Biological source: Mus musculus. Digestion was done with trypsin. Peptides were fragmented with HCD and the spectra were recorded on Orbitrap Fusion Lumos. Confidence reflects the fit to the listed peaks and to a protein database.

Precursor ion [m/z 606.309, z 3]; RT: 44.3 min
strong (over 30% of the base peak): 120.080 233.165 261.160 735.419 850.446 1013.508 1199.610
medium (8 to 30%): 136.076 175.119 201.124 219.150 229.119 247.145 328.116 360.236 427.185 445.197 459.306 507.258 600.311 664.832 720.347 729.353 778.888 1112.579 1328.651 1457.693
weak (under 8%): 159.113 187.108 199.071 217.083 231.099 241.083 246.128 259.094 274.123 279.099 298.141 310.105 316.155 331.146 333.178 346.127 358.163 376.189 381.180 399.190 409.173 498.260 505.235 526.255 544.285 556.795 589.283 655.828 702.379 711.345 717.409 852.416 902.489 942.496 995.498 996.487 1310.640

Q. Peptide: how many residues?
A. Length: 14 residues.

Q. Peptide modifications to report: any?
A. Yes. On the peptide: carbamidomethylation on K13.

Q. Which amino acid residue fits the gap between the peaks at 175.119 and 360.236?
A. Observed 185.117, residue mass 185.116, matched to lysine (K) with carbamidomethylation.

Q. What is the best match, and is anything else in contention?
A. IFVEESVYDEFVK(cam)R
How sure: 90%

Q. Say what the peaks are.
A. F immonium 120.080, Y immonium 136.076, internal SV-CO 159.113, y1+ 175.119, internal SV 187.108, internal ES-H2O 199.071, internal VE-CO 201.124, internal ES 217.083, internal FV-CO 219.150, internal VE 229.119, internal EE-CO 231.099, a2+ 233.165, internal EE-H2O 241.083, internal FV 247.145, internal EE 259.094, b2+ 261.160, internal YD 279.099, internal EES-H2O 328.116, internal EES 346.127, internal VEE 358.163, y2+ 360.236, internal FVE 376.189, internal VEES 445.197, y3+ 459.306, y7-H2O++ 498.260, internal FVEE 505.235, y7++ 507.258, y8++ 556.795, y9++ 600.311, y10-H2O++ 655.828, y10++ 664.832, y5-H2O+ 717.409, y11-H2O++ 720.347, y11++ 729.353, y5+ 735.419, y12++ 778.888, y6+ 850.446, y13++ 852.416, y7-H2O+ 995.498, y7-NH3+ 996.487, y7+ 1013.508, y8+ 1112.579, y9+ 1199.610, y10-H2O+ 1310.640, y10+ 1328.651, b12+ 1457.693

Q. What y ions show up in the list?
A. y1, y2, y3, y5, y6, y7, y8, y9, y10, y11, y12 and y13.